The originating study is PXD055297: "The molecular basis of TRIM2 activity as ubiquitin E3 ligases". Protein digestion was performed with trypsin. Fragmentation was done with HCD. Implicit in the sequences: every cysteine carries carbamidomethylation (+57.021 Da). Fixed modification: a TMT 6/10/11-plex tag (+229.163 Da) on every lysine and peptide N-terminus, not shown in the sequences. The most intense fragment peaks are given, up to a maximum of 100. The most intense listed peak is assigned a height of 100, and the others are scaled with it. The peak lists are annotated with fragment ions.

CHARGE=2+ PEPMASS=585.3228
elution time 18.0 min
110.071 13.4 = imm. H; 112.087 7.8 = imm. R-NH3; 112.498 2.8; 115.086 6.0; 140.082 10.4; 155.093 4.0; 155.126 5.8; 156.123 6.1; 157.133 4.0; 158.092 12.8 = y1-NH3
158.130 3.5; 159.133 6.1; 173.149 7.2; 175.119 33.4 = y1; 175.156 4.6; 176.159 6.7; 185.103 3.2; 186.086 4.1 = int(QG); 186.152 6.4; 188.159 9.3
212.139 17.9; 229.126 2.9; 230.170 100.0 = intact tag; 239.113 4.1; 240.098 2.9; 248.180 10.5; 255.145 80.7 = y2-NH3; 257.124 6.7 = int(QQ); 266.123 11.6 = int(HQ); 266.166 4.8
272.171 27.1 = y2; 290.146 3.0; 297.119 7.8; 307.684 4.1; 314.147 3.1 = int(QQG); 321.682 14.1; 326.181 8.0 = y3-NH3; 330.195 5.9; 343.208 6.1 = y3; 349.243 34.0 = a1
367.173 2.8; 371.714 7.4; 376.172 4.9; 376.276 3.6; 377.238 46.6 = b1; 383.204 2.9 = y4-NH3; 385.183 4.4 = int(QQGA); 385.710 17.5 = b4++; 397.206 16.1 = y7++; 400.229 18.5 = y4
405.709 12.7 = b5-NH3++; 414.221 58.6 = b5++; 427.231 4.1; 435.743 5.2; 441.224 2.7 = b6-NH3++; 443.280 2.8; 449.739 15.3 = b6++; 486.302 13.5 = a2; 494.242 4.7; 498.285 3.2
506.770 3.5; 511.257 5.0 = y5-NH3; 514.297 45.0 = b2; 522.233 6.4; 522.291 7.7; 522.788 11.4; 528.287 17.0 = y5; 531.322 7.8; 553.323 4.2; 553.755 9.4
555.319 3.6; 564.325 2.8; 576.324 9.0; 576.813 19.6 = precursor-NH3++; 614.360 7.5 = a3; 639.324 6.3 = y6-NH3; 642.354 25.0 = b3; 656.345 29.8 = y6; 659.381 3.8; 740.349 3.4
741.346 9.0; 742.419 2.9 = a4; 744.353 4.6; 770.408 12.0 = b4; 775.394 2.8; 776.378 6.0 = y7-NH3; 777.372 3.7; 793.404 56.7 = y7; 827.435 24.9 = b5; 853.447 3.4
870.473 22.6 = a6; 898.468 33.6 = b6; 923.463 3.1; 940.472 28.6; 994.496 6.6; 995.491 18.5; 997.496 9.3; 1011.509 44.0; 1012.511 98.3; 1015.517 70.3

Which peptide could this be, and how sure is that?
  FHQQGAPR	99%

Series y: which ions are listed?
y1, y2, y3, y4, y5, y6 and y7.

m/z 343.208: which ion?
At m/z 343.208: y3, corresponding to the last 3 residues (APR), charge 1+.

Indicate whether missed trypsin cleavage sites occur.
No.

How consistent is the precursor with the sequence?
Error +0.5 ppm vs. calculated m/z 585.3225.